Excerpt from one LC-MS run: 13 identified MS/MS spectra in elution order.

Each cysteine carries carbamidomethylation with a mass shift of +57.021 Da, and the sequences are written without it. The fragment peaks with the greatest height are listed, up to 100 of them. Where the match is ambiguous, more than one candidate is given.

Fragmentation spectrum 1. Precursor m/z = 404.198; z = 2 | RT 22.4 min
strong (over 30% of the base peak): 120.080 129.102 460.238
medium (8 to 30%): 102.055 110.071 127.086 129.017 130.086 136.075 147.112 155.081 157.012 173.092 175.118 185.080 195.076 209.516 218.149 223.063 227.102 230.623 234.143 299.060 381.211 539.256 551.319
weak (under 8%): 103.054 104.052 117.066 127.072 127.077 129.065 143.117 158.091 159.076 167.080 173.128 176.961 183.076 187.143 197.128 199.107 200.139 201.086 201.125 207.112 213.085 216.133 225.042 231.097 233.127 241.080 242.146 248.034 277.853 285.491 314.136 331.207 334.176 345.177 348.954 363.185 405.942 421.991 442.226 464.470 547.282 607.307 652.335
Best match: EAFPESK, 98%
Residues the ladder does not order: E1-A2
Peak annotations:
147.112 → y1
234.143 → y2
363.185 → y3
460.238 → y4
230.623 → y4++
607.307 → y5
201.086 → b2
129.102 → y1-H2O
130.086 → y1-NH3
216.133 → y2-H2O
345.177 → y3-H2O
442.226 → y4-H2O
183.076 → b2-H2O
102.055 → a1
173.092 → a2
120.080 → imm F

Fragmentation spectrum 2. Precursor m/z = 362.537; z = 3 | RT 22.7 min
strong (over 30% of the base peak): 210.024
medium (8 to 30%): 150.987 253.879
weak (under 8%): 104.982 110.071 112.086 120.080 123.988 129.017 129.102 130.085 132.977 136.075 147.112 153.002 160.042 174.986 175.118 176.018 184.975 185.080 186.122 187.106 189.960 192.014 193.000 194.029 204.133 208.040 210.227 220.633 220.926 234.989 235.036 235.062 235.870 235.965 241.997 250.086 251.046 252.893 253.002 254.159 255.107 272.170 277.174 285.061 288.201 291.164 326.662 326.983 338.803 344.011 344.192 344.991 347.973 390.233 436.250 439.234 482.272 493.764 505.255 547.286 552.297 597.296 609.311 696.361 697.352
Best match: VDRPLDVSGK, 90%
Residues the ladder does not order: R3-L5
Peak annotations:
147.112 → y1
204.133 → y2
291.164 → y3
390.233 → y4
505.255 → y5
436.250 → y8++
493.764 → y9++
696.361 → b6
129.102 → y1-H2O
130.085 → y1-NH3
186.122 → y2-H2O
187.106 → a2
112.086 → imm R-NH3

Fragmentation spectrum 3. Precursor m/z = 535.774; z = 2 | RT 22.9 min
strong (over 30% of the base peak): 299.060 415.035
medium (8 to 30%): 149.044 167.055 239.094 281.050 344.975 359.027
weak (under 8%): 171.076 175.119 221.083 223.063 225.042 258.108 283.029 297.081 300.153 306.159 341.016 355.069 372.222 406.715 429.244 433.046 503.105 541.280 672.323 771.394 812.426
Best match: ADLVMTQHR, 90%
Residues the ladder does not order: A1-L3, T6-H8
Peak annotations:
175.119 → y1
541.280 → y4
672.323 → y5
771.394 → y6
300.153 → b3

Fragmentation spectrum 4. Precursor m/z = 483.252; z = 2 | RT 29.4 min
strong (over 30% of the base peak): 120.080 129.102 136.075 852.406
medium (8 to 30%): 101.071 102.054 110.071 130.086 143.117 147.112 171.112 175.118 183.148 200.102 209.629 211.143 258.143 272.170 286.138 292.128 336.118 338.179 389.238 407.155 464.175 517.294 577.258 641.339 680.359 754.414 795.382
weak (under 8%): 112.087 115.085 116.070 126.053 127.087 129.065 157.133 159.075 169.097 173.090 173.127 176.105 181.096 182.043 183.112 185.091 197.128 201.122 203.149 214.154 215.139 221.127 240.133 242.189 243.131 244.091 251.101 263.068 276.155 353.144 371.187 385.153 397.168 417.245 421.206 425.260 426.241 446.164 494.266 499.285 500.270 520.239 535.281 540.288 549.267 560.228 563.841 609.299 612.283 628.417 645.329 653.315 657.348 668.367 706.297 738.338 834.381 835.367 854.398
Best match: IGDYQLEK, 99%
Residues the ladder does not order: none
Peak annotations:
147.112 → y1
276.155 → y2
389.238 → y3
517.294 → y4
680.359 → y5
795.382 → y6
852.406 → y7
171.112 → b2
286.138 → b3
577.258 → b5
129.102 → y1-H2O
130.086 → y1-NH3
499.285 → y4-H2O
500.270 → y4-NH3
560.228 → b5-NH3
143.117 → a2
258.143 → a3
549.267 → a5
215.139 → internal-LE-CO
243.131 → internal-LE
292.128 → internal-YQ
336.118 → internal-GDY
407.155 → internal-DYQ
464.175 → internal-GDYQ
520.239 → internal-DYQL
101.071 → imm Q
102.054 → imm E
136.075 → imm Y

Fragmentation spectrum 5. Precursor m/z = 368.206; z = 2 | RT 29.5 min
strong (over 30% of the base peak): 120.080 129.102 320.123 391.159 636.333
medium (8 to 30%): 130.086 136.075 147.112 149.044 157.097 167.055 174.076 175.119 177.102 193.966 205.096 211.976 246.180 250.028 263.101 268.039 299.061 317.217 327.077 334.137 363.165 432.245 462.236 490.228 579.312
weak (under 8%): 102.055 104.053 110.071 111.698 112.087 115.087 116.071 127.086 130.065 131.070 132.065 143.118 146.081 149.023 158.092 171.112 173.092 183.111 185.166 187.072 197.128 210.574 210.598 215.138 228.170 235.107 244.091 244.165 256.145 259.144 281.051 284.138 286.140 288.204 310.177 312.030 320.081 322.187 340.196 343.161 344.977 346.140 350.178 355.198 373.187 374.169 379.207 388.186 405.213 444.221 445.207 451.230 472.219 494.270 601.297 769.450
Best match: VGFDAVK, 99%
Residues the ladder does not order: none
Peak annotations:
147.112 → y1
246.180 → y2
317.217 → y3
432.245 → y4
579.312 → y5
636.333 → y6
157.097 → b2
490.228 → b5
130.086 → y1-NH3
228.170 → y2-H2O
472.219 → b5-H2O
129.102 → a2
462.236 → a5
143.118 → internal-AV-CO
171.112 → internal-AV
177.102 → internal-GF-CO
187.072 → internal-DA
205.096 → internal-GF
235.107 → internal-FD-CO
263.101 → internal-FD
286.140 → internal-DAV
320.123 → internal-GFD
334.137 → internal-FDA
391.159 → internal-GFDA
120.080 → imm F

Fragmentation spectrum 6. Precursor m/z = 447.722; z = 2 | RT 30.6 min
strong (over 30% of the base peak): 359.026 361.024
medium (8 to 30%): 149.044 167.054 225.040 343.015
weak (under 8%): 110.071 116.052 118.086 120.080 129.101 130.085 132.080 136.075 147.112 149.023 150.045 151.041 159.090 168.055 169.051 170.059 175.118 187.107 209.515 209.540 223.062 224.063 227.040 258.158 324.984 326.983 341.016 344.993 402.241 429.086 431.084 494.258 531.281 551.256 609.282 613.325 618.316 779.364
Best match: WVDPSYK, 90%
Residues the ladder does not order: W1-V2, P4-Y6
Peak annotations:
147.112 → y1
494.258 → y4
609.282 → y5
129.101 → y1-H2O
130.085 → y1-NH3
258.158 → a2
136.075 → imm Y
159.090 → imm W

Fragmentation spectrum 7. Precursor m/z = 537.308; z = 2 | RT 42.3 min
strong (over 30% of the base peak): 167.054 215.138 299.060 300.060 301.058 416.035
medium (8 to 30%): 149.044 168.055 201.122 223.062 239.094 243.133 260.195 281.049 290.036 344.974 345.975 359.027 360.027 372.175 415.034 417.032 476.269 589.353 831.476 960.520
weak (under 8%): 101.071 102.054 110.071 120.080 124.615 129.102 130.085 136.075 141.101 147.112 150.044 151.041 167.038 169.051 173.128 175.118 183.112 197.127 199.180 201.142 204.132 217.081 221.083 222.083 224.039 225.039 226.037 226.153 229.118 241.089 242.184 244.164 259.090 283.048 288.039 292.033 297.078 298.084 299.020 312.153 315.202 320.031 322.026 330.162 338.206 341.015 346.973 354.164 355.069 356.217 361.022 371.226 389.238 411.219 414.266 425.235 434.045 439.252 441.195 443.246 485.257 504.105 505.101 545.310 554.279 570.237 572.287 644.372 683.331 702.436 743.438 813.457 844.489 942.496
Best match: IEELISELK, 99%
Residues the ladder does not order: none
Peak annotations:
147.112 → y1
260.195 → y2
389.238 → y3
476.269 → y4
589.353 → y5
702.436 → y6
831.476 → y7
960.520 → y8
243.133 → b2
372.175 → b3
485.257 → b4
129.102 → y1-H2O
130.085 → y1-NH3
242.184 → y2-H2O
371.226 → y3-H2O
354.164 → b3-H2O
215.138 → a2
102.054 → imm E
Further peaks fit a co-eluting peptide: DITVVMVAPK (2+, m/z 536.81): b2 229.118, y2 244.164, y3 315.202, b3 330.162, y4 414.266, y5 545.310, y8 844.489

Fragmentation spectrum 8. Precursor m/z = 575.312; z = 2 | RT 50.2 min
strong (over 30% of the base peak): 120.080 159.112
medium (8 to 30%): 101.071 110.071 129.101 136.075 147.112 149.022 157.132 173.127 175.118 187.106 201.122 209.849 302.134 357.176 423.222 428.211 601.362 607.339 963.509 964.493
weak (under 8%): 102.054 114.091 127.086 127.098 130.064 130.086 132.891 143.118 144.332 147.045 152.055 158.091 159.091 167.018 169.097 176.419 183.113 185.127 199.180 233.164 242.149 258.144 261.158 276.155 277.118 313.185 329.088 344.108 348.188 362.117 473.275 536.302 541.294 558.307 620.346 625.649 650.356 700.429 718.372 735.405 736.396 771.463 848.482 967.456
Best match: SVDLQALFEK, 99%
Residues the ladder does not order: S1-V2
Peak annotations:
147.112 → y1
276.155 → y2
423.222 → y3
536.302 → y4
607.339 → y5
735.405 → y6
848.482 → y7
963.509 → y8
187.106 → b2
302.134 → b3
129.101 → y1-H2O
130.086 → y1-NH3
258.144 → y2-H2O
718.372 → y6-NH3
169.097 → b2-H2O
159.112 → a2
157.132 → internal-AL-CO
185.127 → internal-AL
233.164 → internal-LF-CO
242.149 → internal-LQ
261.158 → internal-LF
277.118 → internal-FE
313.185 → internal-LQA
357.176 → internal-DLQ
428.211 → internal-DLQA
101.071 → imm Q
102.054 → imm E
120.080 → imm F

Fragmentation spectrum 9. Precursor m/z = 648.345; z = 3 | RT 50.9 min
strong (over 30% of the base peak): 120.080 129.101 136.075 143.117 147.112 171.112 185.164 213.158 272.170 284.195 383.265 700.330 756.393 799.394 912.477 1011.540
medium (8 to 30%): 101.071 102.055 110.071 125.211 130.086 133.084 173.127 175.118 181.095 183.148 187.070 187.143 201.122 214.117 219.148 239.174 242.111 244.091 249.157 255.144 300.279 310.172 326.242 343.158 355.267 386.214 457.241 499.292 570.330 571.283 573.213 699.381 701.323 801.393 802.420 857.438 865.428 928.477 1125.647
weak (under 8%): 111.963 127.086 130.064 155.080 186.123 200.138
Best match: FPTETLIVNATGEALNPR, 99%
Residues the ladder does not order: F1-I7, V8-N9
Peak annotations:
175.118 → y1
272.170 → y2
386.214 → y3
499.292 → y4
570.330 → y5
699.381 → y6
756.393 → y7
857.438 → y8
928.477 → y9
802.420 → b7
255.144 → y2-NH3
102.055 → imm E
120.080 → imm F

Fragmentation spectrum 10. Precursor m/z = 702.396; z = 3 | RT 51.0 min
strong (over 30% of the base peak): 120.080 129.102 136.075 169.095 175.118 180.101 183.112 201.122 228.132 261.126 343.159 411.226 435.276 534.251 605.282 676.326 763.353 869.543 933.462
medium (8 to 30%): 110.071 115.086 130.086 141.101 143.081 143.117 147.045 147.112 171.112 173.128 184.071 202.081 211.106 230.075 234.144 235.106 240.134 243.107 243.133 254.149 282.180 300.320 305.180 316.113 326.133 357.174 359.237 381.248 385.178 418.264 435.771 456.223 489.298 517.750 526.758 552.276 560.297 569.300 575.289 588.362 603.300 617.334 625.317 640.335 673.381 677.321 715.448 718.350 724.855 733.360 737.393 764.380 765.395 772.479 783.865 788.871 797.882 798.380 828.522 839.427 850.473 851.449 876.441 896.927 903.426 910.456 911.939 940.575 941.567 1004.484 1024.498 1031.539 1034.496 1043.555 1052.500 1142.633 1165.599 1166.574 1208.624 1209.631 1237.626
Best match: SRPYLFSNSLAPAIVAASIK, 99%
Residues the ladder does not order: R2-L5, F6-S7, N8-S9, A13-I14, A17-I19
Peak annotations:
147.112 → y1
418.264 → y4
489.298 → y5
588.362 → y6
772.479 → y8
869.543 → y9
435.276 → y9++
940.575 → y10
673.381 → y19+++
617.334 → b5
851.449 → b7
1052.500 → b9
526.758 → b9++
1165.599 → b10
129.102 → y1-H2O
130.086 → y1-NH3
201.122 → y4-NH3++
1034.496 → b9-H2O
517.750 → b9-H2O++
240.134 → internal-APA
282.180 → internal-LAP
381.248 → internal-PAIV
120.080 → imm F
136.075 → imm Y

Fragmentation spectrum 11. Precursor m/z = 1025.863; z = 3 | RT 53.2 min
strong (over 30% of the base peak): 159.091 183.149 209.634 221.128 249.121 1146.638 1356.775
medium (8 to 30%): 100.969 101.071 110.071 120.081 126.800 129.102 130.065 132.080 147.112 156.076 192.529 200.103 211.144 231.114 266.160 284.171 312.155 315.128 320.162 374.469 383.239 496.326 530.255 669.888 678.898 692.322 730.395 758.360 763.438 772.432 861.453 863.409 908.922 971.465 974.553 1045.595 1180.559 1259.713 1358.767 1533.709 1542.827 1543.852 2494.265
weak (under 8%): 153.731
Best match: TFAQDLTDQKGDNVWPITSTTFILVHK, 90%
Residues the ladder does not order: T1-F2, Q4-V14, S19-I23
Peak annotations:
147.112 → y1
284.171 → y2
383.239 → y3
496.326 → y4
1045.595 → y9
1146.638 → y10
1259.713 → y11
1356.775 → y12
678.898 → y12++
249.121 → b2
320.162 → b3
1533.709 → b14
908.922 → b16++
129.102 → y1-H2O
266.160 → y2-H2O
669.888 → y12-H2O++
763.438 → y13-NH3++
231.114 → b2-H2O
758.360 → b14-H2O++
221.128 → a2
183.149 → internal-PI-CO
200.103 → internal-AQ
211.144 → internal-PI
315.128 → internal-AQD
101.071 → imm Q
110.071 → imm H
120.081 → imm F
159.091 → imm W

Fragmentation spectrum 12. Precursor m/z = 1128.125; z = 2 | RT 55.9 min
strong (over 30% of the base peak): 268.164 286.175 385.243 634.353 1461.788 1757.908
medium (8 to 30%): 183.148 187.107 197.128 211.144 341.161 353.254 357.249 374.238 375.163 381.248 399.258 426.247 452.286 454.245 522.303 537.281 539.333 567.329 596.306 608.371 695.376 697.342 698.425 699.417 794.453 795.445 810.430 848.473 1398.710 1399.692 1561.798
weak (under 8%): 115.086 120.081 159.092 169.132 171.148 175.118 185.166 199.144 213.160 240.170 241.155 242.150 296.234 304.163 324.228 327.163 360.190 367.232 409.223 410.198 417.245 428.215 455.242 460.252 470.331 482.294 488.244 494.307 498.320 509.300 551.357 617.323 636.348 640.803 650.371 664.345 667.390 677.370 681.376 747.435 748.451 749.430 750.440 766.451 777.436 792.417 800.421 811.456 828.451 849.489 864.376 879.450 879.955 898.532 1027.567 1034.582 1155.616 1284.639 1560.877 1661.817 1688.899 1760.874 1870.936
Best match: VSVVIPVYNEQESLPALLER, 90%
Residues the ladder does not order: V1-S2, P6-V7, N9-E10, S13-L14, P15-L17
Peak annotations:
175.118 → y1
304.163 → y2
417.245 → y3
698.425 → y6
898.532 → y8
1027.567 → y9
1155.616 → y10
1398.710 → y12
1561.798 → y13
1757.908 → y15
879.450 → y15++
187.107 → b2
286.175 → b3
385.243 → b4
498.320 → b5
268.164 → b3-H2O
367.232 → b4-H2O
357.249 → a4
470.331 → a5
360.190 → internal-PVY
399.258 → internal-SVVI
879.955 → y15++ isotope

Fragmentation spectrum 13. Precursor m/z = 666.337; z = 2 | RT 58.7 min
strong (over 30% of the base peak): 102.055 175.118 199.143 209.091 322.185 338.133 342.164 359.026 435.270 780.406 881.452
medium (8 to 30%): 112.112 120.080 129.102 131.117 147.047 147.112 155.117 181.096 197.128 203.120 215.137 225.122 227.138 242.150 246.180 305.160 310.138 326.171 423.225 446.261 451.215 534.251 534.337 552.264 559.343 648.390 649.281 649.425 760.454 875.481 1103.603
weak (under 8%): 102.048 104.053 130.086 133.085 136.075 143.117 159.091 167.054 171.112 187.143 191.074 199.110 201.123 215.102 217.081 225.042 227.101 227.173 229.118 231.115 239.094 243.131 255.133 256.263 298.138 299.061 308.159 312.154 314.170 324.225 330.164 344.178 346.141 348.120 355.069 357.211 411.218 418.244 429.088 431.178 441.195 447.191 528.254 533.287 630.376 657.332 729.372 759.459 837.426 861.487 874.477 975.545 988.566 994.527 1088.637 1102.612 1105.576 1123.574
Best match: (pyro)-QPELTDMVIFR, 99%
Residues the ladder does not order: Q1-P2, D6-M7
Peak annotations:
175.118 → y1
322.185 → y2
435.270 → y3
534.337 → y4
780.406 → y6
881.452 → y7
994.527 → y8
1123.574 → y9
209.091 → b2
338.133 → b3
451.215 → b4
552.264 → b5
305.160 → y2-NH3
418.244 → y3-NH3
534.251 → b5-H2O
649.281 → b6-H2O
181.096 → a2
310.138 → a3
657.332 → precursor-H2O++
187.143 → internal-LT-CO
197.128 → internal-LT-H2O
203.120 → internal-MV-CO
215.137 → internal-LT
217.081 → internal-TD
225.122 → internal-EL-H2O
227.101 → internal-PE
231.115 → internal-MV
243.131 → internal-EL
312.154 → internal-LTD-H2O
326.171 → internal-ELT-H2O
330.164 → internal-LTD
344.178 → internal-ELT
346.141 → internal-DMV
348.120 → internal-TDM
447.191 → internal-TDMV
102.055 → imm E
104.053 → imm M
120.080 → imm F

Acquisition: The digest was prepared with trypsin. What were the spectra measured on? Q Exactive HF-X.